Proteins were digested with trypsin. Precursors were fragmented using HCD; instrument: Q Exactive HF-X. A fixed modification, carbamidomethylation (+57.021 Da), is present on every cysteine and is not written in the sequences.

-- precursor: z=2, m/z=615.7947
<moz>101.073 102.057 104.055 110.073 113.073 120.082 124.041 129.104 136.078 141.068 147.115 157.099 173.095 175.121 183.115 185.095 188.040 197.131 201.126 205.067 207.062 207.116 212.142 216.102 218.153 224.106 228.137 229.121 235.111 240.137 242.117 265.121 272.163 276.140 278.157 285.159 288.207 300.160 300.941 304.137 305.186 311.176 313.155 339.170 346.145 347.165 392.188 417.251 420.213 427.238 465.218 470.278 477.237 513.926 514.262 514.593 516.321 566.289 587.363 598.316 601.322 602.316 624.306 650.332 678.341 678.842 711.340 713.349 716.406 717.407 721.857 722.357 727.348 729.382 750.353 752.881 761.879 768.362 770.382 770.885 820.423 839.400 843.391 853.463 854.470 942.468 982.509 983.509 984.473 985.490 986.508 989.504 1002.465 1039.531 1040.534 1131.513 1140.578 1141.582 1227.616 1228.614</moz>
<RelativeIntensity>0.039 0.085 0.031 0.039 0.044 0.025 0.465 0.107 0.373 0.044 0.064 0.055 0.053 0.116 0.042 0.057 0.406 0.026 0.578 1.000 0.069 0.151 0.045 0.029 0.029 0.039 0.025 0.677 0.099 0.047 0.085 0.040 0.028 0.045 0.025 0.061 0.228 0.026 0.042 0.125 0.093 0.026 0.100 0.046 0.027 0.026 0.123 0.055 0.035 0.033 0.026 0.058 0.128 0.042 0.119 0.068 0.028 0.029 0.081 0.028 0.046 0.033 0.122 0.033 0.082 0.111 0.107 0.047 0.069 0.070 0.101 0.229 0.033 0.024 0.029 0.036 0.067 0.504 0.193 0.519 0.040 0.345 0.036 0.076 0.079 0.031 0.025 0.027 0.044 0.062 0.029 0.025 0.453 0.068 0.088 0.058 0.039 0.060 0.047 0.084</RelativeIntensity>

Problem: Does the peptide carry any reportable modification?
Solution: No.

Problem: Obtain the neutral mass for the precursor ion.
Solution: The value is 1229.575 Da, the product of (m/z − 1.00728) and 2.

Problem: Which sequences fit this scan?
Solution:
- VEYAGSFGDSAK, 99%

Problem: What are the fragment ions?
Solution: b2 = 229.12; a2 = 201.13; y8 = 768.36; y10 = 1002.47; immonium Y = 136.08; y9 = 839.40; y5 = 477.24; b3 = 392.19; y6 = 624.31; y7 = 711.34; y1-H2O = 129.10; y3 = 305.19; immonium E = 102.06; y1 = 147.12; y11 = 1131.51; y4 = 420.21; y8-H2O = 750.35; y2 = 218.15; AGS internal = 216.10; y7-H2O^2+ = 347.17; immonium F = 120.08
Probably mixed in: GM[Oxidation]VPSGASTGEHEAVELR (3+, m/z 614.97): y1 = 175.12; b2 = 205.07; y2 = 288.21; b3 = 304.14; y3 = 417.25; y4 = 516.32; y5 = 587.36; y6 = 716.41; y7 = 853.46; y8 = 982.51; y9 = 1039.53; y10 = 1140.58; y11 = 1227.62